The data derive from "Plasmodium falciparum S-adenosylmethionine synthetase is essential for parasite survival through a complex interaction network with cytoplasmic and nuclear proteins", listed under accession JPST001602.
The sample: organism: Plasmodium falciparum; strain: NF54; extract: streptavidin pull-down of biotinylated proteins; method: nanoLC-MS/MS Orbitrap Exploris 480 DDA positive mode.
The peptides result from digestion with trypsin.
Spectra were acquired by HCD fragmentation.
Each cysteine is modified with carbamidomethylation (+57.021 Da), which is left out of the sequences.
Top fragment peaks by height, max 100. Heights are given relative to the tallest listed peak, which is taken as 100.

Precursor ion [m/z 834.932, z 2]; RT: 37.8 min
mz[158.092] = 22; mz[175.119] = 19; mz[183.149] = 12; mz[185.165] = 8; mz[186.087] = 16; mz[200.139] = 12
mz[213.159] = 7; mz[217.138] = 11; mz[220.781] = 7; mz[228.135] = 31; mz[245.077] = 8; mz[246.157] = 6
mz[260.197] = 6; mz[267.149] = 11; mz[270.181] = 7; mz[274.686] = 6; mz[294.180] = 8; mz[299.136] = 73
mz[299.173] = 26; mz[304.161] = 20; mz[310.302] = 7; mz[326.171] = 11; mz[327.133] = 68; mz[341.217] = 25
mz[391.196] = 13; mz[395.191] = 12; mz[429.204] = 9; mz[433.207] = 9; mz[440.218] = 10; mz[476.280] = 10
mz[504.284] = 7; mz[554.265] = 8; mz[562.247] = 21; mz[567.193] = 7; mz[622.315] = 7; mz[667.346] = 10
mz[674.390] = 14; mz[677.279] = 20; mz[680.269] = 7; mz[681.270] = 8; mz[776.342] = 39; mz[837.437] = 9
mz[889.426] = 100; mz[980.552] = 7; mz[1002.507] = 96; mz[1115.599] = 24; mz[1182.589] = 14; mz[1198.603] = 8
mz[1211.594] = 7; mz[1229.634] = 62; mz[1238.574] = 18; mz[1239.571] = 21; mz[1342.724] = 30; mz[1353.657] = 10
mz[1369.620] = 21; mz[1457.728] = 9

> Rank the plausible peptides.
YYINLIIVDEEER
Confidence: very strong, 99%
Also possible: none

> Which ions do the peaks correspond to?
158.092 y1-NH3, 175.119 y1, 185.165 internal IV-CO, 200.139 internal IN-CO, 213.159 internal IV, 228.135 internal IN, 245.077 internal DE, 299.136 a2, 304.161 y2, 327.133 b2, 341.217 internal INL, 391.196 internal YIN, 433.207 y3, 440.218 b3, 504.284 internal YINL, 554.265 b4, 562.247 y4, 667.346 b5, 677.279 y5, 776.342 y6, 889.426 y7, 1002.507 y8, 1115.599 y9, 1229.634 y10, 1342.724 y11

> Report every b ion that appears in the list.
b2, b3, b4 and b5.

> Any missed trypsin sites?
None were missed.

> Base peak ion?
m/z 889.426, ion y7, the last 7 residues (IVDEEER), charge 1+.

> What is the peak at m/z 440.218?
You are looking at b3 at m/z 440.218, which corresponds to the first 3 residues (YYI), charge 1+.